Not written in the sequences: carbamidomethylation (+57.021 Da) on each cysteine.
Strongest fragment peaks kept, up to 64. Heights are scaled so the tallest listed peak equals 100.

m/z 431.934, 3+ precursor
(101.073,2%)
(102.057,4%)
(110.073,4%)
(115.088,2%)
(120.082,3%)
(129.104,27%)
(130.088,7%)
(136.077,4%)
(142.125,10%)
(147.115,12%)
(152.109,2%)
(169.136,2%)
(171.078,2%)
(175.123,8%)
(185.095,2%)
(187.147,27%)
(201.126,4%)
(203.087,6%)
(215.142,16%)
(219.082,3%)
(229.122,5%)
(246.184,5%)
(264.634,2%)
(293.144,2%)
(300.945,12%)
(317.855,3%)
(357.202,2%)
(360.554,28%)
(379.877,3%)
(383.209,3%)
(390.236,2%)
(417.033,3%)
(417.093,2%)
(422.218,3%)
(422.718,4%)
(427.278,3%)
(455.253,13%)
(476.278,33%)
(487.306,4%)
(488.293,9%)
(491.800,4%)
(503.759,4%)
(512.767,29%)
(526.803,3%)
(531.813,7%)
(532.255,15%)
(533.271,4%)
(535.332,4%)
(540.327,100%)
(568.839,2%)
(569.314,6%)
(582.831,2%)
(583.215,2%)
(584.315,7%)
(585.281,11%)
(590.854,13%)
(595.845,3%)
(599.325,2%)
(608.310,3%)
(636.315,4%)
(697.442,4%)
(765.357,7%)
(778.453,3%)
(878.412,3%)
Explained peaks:
147.115,y1+ +K
487.306,y4+ +PSR
697.442,y6+ +PL
427.278,y7++ +R
491.800,y8++ +E
540.327,y9++ +P
360.554,y9+++
590.854,y10++ +T
215.142,b2+ +IT
129.104,y1-H2O+
130.088,y1-NH3+
531.813,y9-NH3++
187.147,a2+
383.209,int. PER
102.057,immonium E
Hits: {"ITPERPLPSRK": "near certain"}
Molecular formula: C57H100N18O16; Explained intensity: 49%; Cleavages seen: 7 of 10; Protein: DEAD-box ATP-dependent RNA helicase CshA (cshA, A0AAW9JPV5)

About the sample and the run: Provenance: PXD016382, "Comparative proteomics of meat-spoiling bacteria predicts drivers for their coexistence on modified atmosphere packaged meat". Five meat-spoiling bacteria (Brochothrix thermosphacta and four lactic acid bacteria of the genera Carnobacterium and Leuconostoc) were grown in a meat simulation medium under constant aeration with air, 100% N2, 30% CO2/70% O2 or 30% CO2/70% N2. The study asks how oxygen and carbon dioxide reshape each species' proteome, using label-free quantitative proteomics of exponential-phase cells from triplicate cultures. Sample details: material: bacterial cells; medium: meat simulation medium; time: exponential growth phase. Proteins were proteolysed with trypsin. Instrument: Q Exactive HF-X; fragmentation: HCD.